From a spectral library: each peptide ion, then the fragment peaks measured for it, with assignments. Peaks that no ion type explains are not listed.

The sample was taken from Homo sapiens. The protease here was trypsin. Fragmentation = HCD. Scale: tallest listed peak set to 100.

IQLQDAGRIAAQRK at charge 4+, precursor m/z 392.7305
x=101.071 y=13 Q immonium, x=129.102 y=27 y(1)-H2O, x=130.086 y=8 y(1)-NH3,
x=147.112 y=8 y(1), x=214.154 y=9 a(2), x=224.139 y=4 b(2)-H2O,
x=225.123 y=20 b(2)-NH3, x=242.149 y=25 b(2), x=324.202 y=7 y(9)(3+),
x=450.280 y=22 y(8)(2+), x=485.798 y=49 y(9)(2+), x=502.308 y=8 y(4),
x=543.310 y=100 y(10)(2+), x=573.343 y=6 y(5), x=598.828 y=51 y(11)-NH3(2+),
x=607.341 y=63 y(11)(2+), x=663.880 y=6 y(12)(2+)
Confidence in the match: 0.99

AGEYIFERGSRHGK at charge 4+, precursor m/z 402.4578
x=101.071 y=11 a(2), x=102.055 y=15 E immonium, x=110.071 y=3 H immonium,
x=120.081 y=6 F immonium, x=129.066 y=17 b(2), x=129.102 y=5 y(1)-H2O,
x=130.085 y=2 y(1)-NH3, x=136.076 y=60 Y immonium, x=147.112 y=2 y(1),
x=159.076 y=26 internal GE-CO, x=187.071 y=16 internal GE, x=204.135 y=3 y(2),
x=249.159 y=18 internal YI-CO, x=258.107 y=2 b(3), x=265.117 y=8 internal EY-CO,
x=275.102 y=1 internal EY-H2O, x=277.154 y=3 internal YI, x=293.113 y=2 internal EY,
x=341.192 y=4 y(3), x=350.135 y=5 internal GEY, x=358.524 y=8 y(9)(3+),
x=390.217 y=2 y(7)-H2O(2+), x=396.219 y=8 y(10)(3+), x=399.228 y=6 y(7)(2+),
x=450.573 y=7 y(11)(3+), x=454.743 y=2 y(8)-H2O(2+), x=455.235 y=2 y(8)-NH3(2+),
x=463.748 y=12 y(8)(2+), x=528.277 y=9 y(9)-H2O(2+), x=528.772 y=15 y(9)-NH3(2+),
x=537.283 y=100 y(9)(2+), x=584.820 y=4 y(10)-H2O(2+), x=585.315 y=11 y(10)-NH3(2+),
x=593.825 y=74 y(10)(2+), x=641.349 y=3 y(6), x=666.352 y=4 y(11)-H2O(2+),
x=666.837 y=15 y(11)-NH3(2+), x=675.356 y=71 y(11)(2+), x=730.870 y=4 y(12)-H2O(2+)
Confidence in the match: 0.99

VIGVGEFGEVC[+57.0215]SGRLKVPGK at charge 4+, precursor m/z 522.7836
x=102.055 y=12 E immonium, x=120.081 y=100 F immonium, x=129.102 y=96 y(1)-H2O,
x=130.086 y=16 y(1)-NH3, x=147.113 y=31 y(1), x=185.165 y=70 a(2),
x=204.133 y=19 y(2), x=213.161 y=12 b(2), x=214.117 y=8 internal GVG,
x=301.186 y=59 y(3), x=334.141 y=9 internal GEF, x=551.315 y=16 y(10)(2+),
x=600.842 y=20 y(11)(2+), x=665.368 y=14 y(12)(2+), x=693.882 y=39 y(13)(2+),
x=767.422 y=34 y(14)(2+), x=860.444 y=17 y(16)(2+), x=860.940 y=29 y(16)(2+) iso1
Confidence in the match: 0.90

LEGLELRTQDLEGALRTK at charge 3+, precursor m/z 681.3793
x=101.071 y=5 Q immonium, x=102.055 y=12 E immonium, x=129.102 y=34 y(1)-H2O,
x=130.086 y=7 y(1)-NH3, x=143.118 y=5 internal GL-CO, x=147.113 y=12 y(1),
x=171.113 y=5 internal GL, x=215.139 y=48 a(2), x=243.134 y=30 b(2),
x=300.155 y=17 b(3), x=578.307 y=5 b(10)(2+), x=645.403 y=21 y(6),
x=750.928 y=20 y(13)(2+), x=774.447 y=13 y(7), x=815.449 y=27 y(14)(2+),
x=871.995 y=6 y(15)(2+), x=887.536 y=10 y(8), x=891.504 y=6 y(16)-H2O(2+),
x=891.985 y=10 y(16)-NH3(2+), x=900.501 y=100 y(16)(2+), x=956.017 y=9 y(17)-H2O(2+),
x=965.022 y=35 y(17)(2+), x=1155.601 y=11 b(10)
Confidence in the match: 0.99

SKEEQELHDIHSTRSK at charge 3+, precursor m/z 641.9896
x=110.072 y=11 H immonium, x=129.102 y=100 y(1)-H2O, x=147.113 y=3 y(1),
x=198.124 y=6 b(2)-H2O, x=199.108 y=4 b(2)-NH3, x=216.134 y=31 b(2),
x=251.151 y=4 internal LH, x=253.094 y=3 internal HD, x=258.108 y=3 internal EQ,
x=327.165 y=8 b(3)-H2O, x=345.176 y=10 b(3), x=358.195 y=18 y(6)(2+),
x=414.737 y=18 y(7)(2+), x=472.251 y=6 y(8)(2+), x=474.218 y=5 b(4),
x=491.237 y=3 b(8)(2+), x=491.296 y=3 y(4), x=540.781 y=10 y(9)(2+),
x=548.749 y=24 b(9)(2+), x=570.279 y=4 y(14)(3+), x=578.325 y=25 y(5),
x=597.325 y=15 y(10)(2+), x=602.274 y=3 b(5), x=612.978 y=13 y(15)(3+),
x=635.983 y=15 p-H2O(3+), x=636.316 y=25 p-NH3(3+), x=653.334 y=3 y(11)-NH3(2+),
x=661.840 y=9 y(11)(2+), x=673.820 y=4 b(11)(2+), x=715.384 y=24 y(6),
x=716.868 y=4 y(12)-H2O(2+), x=717.360 y=9 y(12)-NH3(2+), x=725.873 y=12 y(12)(2+),
x=731.313 y=3 b(6), x=781.388 y=9 y(13)-H2O(2+), x=781.877 y=7 y(13)-NH3(2+),
x=790.393 y=19 y(13)(2+), x=828.472 y=15 y(7), x=844.399 y=4 b(7),
x=845.908 y=25 b(14)(2+), x=854.914 y=70 y(14)(2+), x=943.499 y=11 y(8),
x=1080.564 y=8 y(9), x=1096.495 y=12 b(9), x=1209.564 y=3 b(10)
Confidence in the match: 0.99